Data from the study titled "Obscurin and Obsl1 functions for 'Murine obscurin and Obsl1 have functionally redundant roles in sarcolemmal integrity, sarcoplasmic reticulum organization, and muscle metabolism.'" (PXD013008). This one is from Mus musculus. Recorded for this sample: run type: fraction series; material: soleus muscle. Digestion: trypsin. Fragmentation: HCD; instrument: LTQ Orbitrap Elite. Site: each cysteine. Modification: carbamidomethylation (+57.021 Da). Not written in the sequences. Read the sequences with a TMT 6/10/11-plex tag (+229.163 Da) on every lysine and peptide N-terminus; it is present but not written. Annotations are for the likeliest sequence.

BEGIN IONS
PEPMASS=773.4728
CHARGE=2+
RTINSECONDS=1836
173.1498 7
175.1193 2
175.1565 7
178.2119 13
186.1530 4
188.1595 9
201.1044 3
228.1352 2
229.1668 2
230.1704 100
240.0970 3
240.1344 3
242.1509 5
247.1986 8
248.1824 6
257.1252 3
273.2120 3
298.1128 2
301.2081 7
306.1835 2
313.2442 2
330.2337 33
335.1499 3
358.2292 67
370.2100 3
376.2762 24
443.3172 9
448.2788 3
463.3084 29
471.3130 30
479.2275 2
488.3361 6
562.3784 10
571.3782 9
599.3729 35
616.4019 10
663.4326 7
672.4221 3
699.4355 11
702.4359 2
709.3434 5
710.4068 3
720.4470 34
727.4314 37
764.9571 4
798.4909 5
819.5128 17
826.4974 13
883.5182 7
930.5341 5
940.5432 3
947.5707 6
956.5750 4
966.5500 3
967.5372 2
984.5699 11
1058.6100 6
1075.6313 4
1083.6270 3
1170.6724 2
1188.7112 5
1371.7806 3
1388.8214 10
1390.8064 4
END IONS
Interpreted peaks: y1 at 376.2762 | y2 at 463.3084 | y3 at 562.3784 | y4 at 663.4326 | y5 at 720.4470 | y6 at 819.5128 | y7 at 947.5707 | y8 at 1075.6313 | y9 at 1188.7112 | b1 at 358.2292 | b2 at 471.3130 | b3 at 599.3729 | b4 at 727.4314 | b5 at 826.4974 | b6 at 883.5182 | b7 at 984.5699 | b8 at 1083.6270 | b9 at 1170.6724 | y5-H2O at 702.4359 | y8-NH3 at 1058.6100 | b4-NH3 at 710.4068 | b7-H2O at 966.5500 | b7-NH3 at 967.5372 | a1 at 330.2337 | a2 at 443.3172 | a3 at 571.3782 | a4 at 699.4355 | a7 at 956.5750 | parent-NH3 2+ at 764.9571 | internal QV at 228.1352 | internal LQ at 242.1509 | internal QQ at 257.1252 | internal LQQ at 370.2100 | tag ion at 230.1704
Matches:
1. QLQQVGTVSK (99%)
Modified residues: only the fixed ones | Monoisotopic mass: 1544.9292 Da | Precursor mass error: +1.2 ppm | Share of listed intensity explained: 79% | Cleavages seen: 9 of 9 | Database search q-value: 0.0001 | Protein match: Mitochondrial amidoxime reducing component 2 (Mtarc2, Q922Q1) | Residues: 50-59 | Observed mass: 1544.931 Da | Residues whose order the peaks leave open: none